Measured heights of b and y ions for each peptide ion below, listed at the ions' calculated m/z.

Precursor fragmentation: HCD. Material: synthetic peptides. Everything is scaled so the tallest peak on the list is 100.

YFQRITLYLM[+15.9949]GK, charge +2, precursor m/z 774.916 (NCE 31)
{147.113, 27} = y1
{204.134, 100} = y2
{311.139, 37} = b2
{351.170, 64} = y3
{405.219, 3} = b6²⁺
{439.198, 3} = b3
{461.761, 6} = b7²⁺
{464.254, 32} = y4
{543.293, 21} = b8²⁺
{555.821, 1} = y9²⁺
{595.299, 14} = b4
{599.835, 6} = b9²⁺
{619.850, 6} = y10²⁺
{627.317, 23} = y5
{673.352, 3} = b10²⁺
{693.384, 5} = y11²⁺
{701.863, 4} = b11²⁺
{708.383, 21} = b5
{740.401, 8} = y6
{809.430, 17} = b6
{841.449, 7} = y7
{922.515, 50} = b7
{954.533, 4} = y8
{1085.578, 77} = b8
{1110.634, 3} = y9
{1198.662, 64} = b9
{1238.693, 4} = y10
{1345.697, 16} = b10
{1402.719, 5} = b11

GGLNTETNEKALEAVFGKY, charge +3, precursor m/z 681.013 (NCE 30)
{115.050, 4} = b2
{182.081, 43} = y1
{228.134, 56} = b3
{310.176, 30} = y2
{342.177, 26} = b4
{367.198, 43} = y3
{443.225, 11} = b5
{514.266, 69} = y4
{558.270, 5} = b11²⁺
{563.319, 8} = y10²⁺
{613.334, 30} = y5
{627.840, 5} = y11²⁺
{684.372, 33} = y6
{684.862, 12} = y12²⁺
{735.385, 51} = y13²⁺
{799.907, 44} = y14²⁺
{813.414, 32} = y7
{850.430, 76} = y15²⁺
{907.452, 100} = y16²⁺
{926.498, 16} = y8
{963.994, 7} = y17²⁺
{997.535, 21} = y9
{1125.630, 7} = y10

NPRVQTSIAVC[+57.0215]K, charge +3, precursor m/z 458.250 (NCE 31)
{147.113, 13} = y1
{212.103, 1} = b2
{234.140, 1} = b4²⁺
{239.128, 2} = y4²⁺
{295.670, 2} = y5²⁺
{298.169, 7} = b5²⁺
{307.143, 82} = y2
{348.693, 4} = b6²⁺
{368.204, 6} = b3
{406.212, 35} = y3
{467.272, 14} = b4
{477.249, 100} = y4
{581.324, 3} = y10²⁺
{590.333, 37} = y5
{595.331, 19} = b5
{629.850, 20} = y11²⁺
{677.365, 22} = y6
{696.379, 9} = b6
{778.413, 12} = y7
{783.411, 18} = b7
{896.495, 1} = b8

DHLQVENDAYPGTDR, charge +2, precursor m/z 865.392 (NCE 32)
{175.119, 12} = y1
{253.093, 100} = b2
{290.146, 3} = y2
{366.177, 53} = b3
{391.194, 1} = y3
{448.215, 3} = y4
{494.236, 35} = b4
{545.268, 53} = y5
{593.304, 19} = b5
{708.331, 11} = y6
{722.347, 8} = b6
{779.368, 27} = y7
{807.879, 7} = y14²⁺
{836.390, 3} = b7
{894.395, 7} = y8
{951.417, 7} = b8
{1008.438, 17} = y9
{1022.454, 8} = b9
{1137.481, 39} = y10
{1185.517, 10} = b10
{1236.549, 35} = y11
{1364.608, 32} = y12
{1477.692, 27} = y13

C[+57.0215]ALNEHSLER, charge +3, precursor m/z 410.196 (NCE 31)
{175.119, 28} = y1
{232.075, 20} = b2
{304.162, 10} = y2
{321.172, 38} = y5²⁺
{345.159, 7} = b3
{385.693, 9} = y6²⁺
{417.246, 21} = y3
{442.715, 61} = y7²⁺
{499.257, 56} = y8²⁺
{504.278, 100} = y4
{534.775, 31} = y9²⁺
{588.245, 3} = b5
{641.337, 47} = y5
{770.379, 23} = y6
{884.422, 23} = y7

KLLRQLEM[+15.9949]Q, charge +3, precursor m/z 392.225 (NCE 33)
{147.076, 72} = y1
{242.186, 8} = b2
{256.189, 3} = b4²⁺
{294.112, 8} = y2
{320.219, 18} = b5²⁺
{355.270, 3} = b3
{376.761, 62} = b6²⁺
{441.282, 100} = b7²⁺
{514.800, 13} = b8²⁺
{639.430, 7} = b5
{752.514, 6} = b6
{881.557, 17} = b7

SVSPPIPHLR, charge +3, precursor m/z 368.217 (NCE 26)
{175.119, 4} = y1
{187.108, 29} = b2
{261.661, 9} = y4²⁺
{274.140, 3} = b3
{288.203, 3} = y2
{366.729, 14} = y6²⁺
{415.256, 63} = y7²⁺
{425.262, 3} = y3
{458.772, 14} = y8²⁺
{468.245, 1} = b5
{522.315, 64} = y4
{635.399, 8} = y5
{732.452, 100} = y6

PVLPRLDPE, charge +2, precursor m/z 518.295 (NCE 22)
{148.060, 1} = y1
{197.128, 81} = b2
{245.113, 64} = y2
{310.213, 55} = b3
{360.140, 3} = y3
{396.242, 23} = b7²⁺
{420.235, 7} = y7²⁺
{444.769, 6} = b8²⁺
{629.325, 1} = y5
{676.450, 3} = b6
{726.378, 100} = y6
{791.477, 61} = b7
{839.462, 97} = y7
{938.531, 14} = y8

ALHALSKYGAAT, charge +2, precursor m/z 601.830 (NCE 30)
{120.066, 8} = y1
{185.128, 4} = b2
{191.103, 8} = y2
{322.187, 53} = b3
{393.224, 29} = b4
{441.240, 2} = y9²⁺
{471.264, 2} = b9²⁺
{482.225, 3} = y5
{506.309, 14} = b5
{506.782, 8} = b10²⁺
{509.769, 100} = y10²⁺
{542.301, 14} = b11²⁺
{566.311, 6} = y11²⁺
{593.341, 11} = b6
{610.320, 5} = y6
{697.352, 18} = y7
{721.436, 3} = b7
{810.436, 22} = y8
{881.473, 28} = y9
{884.499, 2} = b8
{941.520, 2} = b9
{1012.557, 3} = b10
{1018.532, 6} = y10
{1083.595, 2} = b11